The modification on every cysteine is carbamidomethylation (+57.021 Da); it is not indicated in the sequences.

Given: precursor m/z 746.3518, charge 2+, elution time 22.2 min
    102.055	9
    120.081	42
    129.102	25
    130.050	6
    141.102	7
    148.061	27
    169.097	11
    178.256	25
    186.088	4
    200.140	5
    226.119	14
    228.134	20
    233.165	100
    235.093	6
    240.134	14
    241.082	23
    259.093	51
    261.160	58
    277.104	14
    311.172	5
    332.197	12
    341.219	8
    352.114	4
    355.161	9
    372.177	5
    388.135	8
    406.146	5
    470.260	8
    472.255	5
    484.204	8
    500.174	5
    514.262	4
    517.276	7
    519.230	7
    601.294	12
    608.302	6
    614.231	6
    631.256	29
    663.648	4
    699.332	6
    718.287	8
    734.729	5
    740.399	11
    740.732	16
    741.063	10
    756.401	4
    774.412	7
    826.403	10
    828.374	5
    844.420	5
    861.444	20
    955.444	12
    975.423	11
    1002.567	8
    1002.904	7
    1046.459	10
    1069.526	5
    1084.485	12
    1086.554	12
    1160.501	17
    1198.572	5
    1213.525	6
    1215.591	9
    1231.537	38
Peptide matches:
* FLANAKESPQEEE (near certain)
Formula: C64H98N16O25 | Theoretical neutral mass: 1490.6889 Da | Intensity explained: 66% | Cleavages seen: 9 of 12 | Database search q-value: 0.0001 | Precursor neutral mass: 1490.689 Da | Stretches of unproven order: F1-L2, K6-E7, P9-Q10
Peak assignments:
    102.055	9 (immonium E)
    120.081	42 (immonium F)
    129.102	25 (unassigned)
    130.050	6 (y1-H2O)
    141.102	7 (unassigned)
    148.061	27 (y1)
    169.097	11 (unassigned)
    178.256	25 (unassigned)
    186.088	4 (internal-AN)
    200.140	5 (internal-AK)
    226.119	14 (internal-PQ)
    228.134	20 (unassigned)
    233.165	100 (a2)
    235.093	6 (unassigned)
    240.134	14 (unassigned)
    241.082	23 (unassigned)
    259.093	51 (y2-H2O)
    261.160	58 (b2)
    277.104	14 (y2)
    311.172	5 (unassigned)
    332.197	12 (b3)
    341.219	8 (unassigned)
    352.114	4 (unassigned)
    355.161	9 (internal-PQE)
    372.177	5 (unassigned)
    388.135	8 (y3-H2O)
    406.146	5 (y3)
    470.260	8 (unassigned)
    472.255	5 (unassigned)
    484.204	8 (internal-PQEE)
    500.174	5 (unassigned)
    514.262	4 (unassigned)
    517.276	7 (b5)
    519.230	7 (unassigned)
    601.294	12 (unassigned)
    608.302	6 (b11(2+))
    614.231	6 (y5-NH3)
    631.256	29 (y5)
    663.648	4 (unassigned)
    699.332	6 (unassigned)
    718.287	8 (y6)
    734.729	5 (unassigned)
    740.399	11 (unassigned)
    740.732	16 (unassigned)
    741.063	10 (unassigned)
    756.401	4 (b7-H2O)
    774.412	7 (b7)
    826.403	10 (unassigned)
    828.374	5 (unassigned)
    844.420	5 (b8-NH3)
    861.444	20 (b8)
    955.444	12 (unassigned)
    975.423	11 (y8)
    1002.567	8 (unassigned)
    1002.904	7 (unassigned)
    1046.459	10 (y9)
    1069.526	5 (b10-NH3)
    1084.485	12 (unassigned)
    1086.554	12 (b10)
    1160.501	17 (y10)
    1198.572	5 (b11-NH3)
    1213.525	6 (y11-H2O)
    1215.591	9 (b11)
    1231.537	38 (y11)

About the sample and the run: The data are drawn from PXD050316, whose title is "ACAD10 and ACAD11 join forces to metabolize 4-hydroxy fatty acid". The sample was obtained from Homo sapiens. HA/SBP-tagged ACAD10 affinity-purified from HepG2 lysate with anti-HA or streptavidin beads; S-Trap digestion with trypsin/LysC; nano-LC reversed-phase C18 gradient; Orbitrap Fusion Lumos DDA with HCD, Orbitrap MS1/MS2; Proteome Discoverer Sequest search. Sample conditions: material: cell lysate affinity pull-down; extract: anti-HA pull-down. MS2 spectra: HCD, acquired on Orbitrap Fusion Lumos.